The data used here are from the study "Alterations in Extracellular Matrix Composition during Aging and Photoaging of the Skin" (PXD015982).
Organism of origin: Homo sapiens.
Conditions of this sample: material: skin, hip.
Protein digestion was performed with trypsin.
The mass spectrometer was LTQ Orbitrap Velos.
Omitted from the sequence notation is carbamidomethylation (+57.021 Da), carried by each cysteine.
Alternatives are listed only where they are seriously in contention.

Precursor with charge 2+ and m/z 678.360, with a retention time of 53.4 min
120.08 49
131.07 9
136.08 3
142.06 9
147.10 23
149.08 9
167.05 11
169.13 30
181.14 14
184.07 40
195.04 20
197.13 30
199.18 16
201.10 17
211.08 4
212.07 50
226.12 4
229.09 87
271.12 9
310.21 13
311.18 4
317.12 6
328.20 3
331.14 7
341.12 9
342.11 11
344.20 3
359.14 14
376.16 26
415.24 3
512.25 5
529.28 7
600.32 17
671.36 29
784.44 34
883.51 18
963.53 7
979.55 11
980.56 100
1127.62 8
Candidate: NNFPVLAANSFR[Label:13C(6)] (high, 99%)
Formula: C55[13C]6H92N18O17
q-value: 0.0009
Taxon: Homo sapiens
Order taken from the database: none
Peaks accounted for: 181.14 y1+, 328.20 y2+, 415.24 y3+, 529.28 y4+, 600.32 y5+, 671.36 y6+, 784.44 y7+, 883.51 y8+, 980.56 y9+, 1127.62 y10+, 229.09 b2+, 376.16 b3+, 311.18 y2-NH3+, 963.53 y9-NH3+, 211.08 b2-H2O+, 212.07 b2-NH3+, 359.14 b3-NH3+, 201.10 a2+, 169.13 internal PV-CO, 197.13 internal PV, 310.21 internal PVL, 344.20 internal FPV, 120.08 immonium F